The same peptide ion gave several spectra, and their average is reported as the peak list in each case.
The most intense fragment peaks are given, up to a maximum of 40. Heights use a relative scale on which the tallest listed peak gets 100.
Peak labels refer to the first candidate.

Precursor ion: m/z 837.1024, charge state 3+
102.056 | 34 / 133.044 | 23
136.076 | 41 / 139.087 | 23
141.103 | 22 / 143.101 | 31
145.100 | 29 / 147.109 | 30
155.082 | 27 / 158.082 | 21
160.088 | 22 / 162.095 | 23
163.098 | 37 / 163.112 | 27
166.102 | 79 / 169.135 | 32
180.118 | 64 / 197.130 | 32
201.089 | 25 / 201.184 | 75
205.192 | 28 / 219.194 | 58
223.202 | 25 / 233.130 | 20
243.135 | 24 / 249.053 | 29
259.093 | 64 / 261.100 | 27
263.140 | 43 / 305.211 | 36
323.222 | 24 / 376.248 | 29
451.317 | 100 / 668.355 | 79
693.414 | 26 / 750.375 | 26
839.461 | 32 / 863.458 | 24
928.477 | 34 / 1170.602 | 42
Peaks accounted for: y1 451.317, y3 693.414, b1 376.248, b3 668.355, b5 928.477, b7 1170.602, imm. E 102.056, imm. C(cam) 133.044, imm. Y 136.076, intact tag 305.211
ID: [+304.2054]-AYEPYLELC[+57.0215]EIMNQK[+304.2054], probability 90%
Intensity explained: 30%; Cleavages seen: 6 of 14; Source protein: 4-aminobutyrate aminotransferase GabT (gabT, P22256); Position in protein: 82-96

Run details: Derived from Escherichia coli. Precursor fragmentation: HCD.